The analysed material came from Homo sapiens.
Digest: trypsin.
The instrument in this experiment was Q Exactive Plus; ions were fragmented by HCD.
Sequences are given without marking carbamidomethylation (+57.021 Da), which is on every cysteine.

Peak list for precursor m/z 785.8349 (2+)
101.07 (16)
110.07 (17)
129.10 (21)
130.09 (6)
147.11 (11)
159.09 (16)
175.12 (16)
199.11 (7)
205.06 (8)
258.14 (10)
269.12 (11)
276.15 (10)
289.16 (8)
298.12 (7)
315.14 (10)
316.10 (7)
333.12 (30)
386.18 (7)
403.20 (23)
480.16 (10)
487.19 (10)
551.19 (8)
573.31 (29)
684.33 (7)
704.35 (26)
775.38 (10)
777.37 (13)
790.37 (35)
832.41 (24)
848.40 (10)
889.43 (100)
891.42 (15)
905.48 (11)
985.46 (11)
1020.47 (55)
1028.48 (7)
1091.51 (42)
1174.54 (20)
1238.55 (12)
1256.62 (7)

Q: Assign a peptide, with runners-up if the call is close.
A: M[Oxidation]GQM[Oxidation]AMGGAMGINNR
ID confidence: very high

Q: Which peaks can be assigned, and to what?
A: 101.07: imm(Q) | 175.12: y1 | 205.06: b2 | 269.12: b3-CH4SO | 289.16: y2 | 316.10: b3-NH3 | 333.12: b3 | 386.18: y3-NH3 | 403.20: y3 | 480.16: b4 | 487.19: b5-CH4SO | 573.31: y5 | 704.35: y6 | 775.38: y7 | 832.41: y8 | 889.43: y9 | 1020.47: y10 | 1091.51: y11 | 1174.54: y12-CH4SO | 1238.55: y12

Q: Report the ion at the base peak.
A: m/z 889.43: y9, the last 9 residues (GGAMGINNR), charge 1+.

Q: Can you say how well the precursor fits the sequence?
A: The m/z calculates to 785.8333, so the error is +2.1 ppm.